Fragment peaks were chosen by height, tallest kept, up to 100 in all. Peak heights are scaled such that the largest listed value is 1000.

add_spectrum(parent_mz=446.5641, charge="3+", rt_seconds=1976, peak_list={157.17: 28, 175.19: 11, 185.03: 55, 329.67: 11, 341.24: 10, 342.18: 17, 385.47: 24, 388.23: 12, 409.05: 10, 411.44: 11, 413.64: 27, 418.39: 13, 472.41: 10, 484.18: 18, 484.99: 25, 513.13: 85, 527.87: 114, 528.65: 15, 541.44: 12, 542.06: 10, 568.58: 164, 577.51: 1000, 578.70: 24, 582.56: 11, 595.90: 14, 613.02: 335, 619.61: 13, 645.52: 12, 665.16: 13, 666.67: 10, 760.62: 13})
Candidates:
#1 LAENAH(+57.02)NVWAR	0.35
#2 LAE(+57.02)NAHNVWAR	0.35
#3 something unlisted	0.30
Localization is not certain.
Observed mass: 1336.670 Da
Fragment annotation for the first candidate: 185.03: b2; 385.47: y9^3; 513.13: y8^2; 568.58: y9-H2O^2; 577.51: y9^2; 613.02: y10^2

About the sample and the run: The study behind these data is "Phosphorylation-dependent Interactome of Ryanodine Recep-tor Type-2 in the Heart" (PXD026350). The sample was sourced from Mus musculus. Sample details: material: heart ventricle lysate. Digestion protease: trypsin. Fragmentation by CID; spectra measured on LTQ Orbitrap Discovery. MS2 resolution: low (0.5 m/z tolerance).